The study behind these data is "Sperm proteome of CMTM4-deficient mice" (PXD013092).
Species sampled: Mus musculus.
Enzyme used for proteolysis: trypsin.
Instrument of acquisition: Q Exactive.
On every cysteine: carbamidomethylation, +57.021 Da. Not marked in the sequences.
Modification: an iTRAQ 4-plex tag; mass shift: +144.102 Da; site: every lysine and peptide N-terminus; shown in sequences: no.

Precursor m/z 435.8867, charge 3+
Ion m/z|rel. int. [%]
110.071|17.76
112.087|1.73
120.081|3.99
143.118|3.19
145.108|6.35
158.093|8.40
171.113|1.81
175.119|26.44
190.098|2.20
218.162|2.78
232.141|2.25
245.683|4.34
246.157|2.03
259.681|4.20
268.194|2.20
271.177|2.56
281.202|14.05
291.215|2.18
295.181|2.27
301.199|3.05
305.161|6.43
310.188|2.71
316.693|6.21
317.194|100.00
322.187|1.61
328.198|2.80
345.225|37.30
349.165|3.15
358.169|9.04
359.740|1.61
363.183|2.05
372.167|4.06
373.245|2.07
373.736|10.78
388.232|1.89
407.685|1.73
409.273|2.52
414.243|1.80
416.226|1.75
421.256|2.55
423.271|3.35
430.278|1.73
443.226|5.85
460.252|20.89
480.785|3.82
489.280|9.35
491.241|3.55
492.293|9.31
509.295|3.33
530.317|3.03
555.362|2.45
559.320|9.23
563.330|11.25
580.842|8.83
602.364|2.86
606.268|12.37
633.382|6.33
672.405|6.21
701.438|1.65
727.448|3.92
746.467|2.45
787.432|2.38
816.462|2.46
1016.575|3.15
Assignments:
mz,ion
175.119,y1 +R
322.187,y2 +F
421.256,y3 +V
492.293,y4 +A
563.330,y5 +A
232.141,b1 +S
363.183,b2 +M
491.241,b3 +Q
606.268,b4 +N(deam)
372.167,b5++ +H
407.685,b6++ +A
158.093,y1-NH3
305.161,y2-NH3
110.071,immonium H
112.087,immonium R-NH3
120.081,immonium F
145.108,tag ion
What it could be:
1) SMQN(deam)HAAVFR 99%
Monoisotopic mass: 1304.6417 Da
Backbone bonds with an ion: 9 of 9
Protein match: Succinate dehydrogenase [ubiquinone] flavoprotein subunit, mitochondrial (Sdha, Q8K2B3)
Protein's organism: Mus musculus
Measured neutral mass: 1304.638 Da
Residues whose order the peaks leave open: none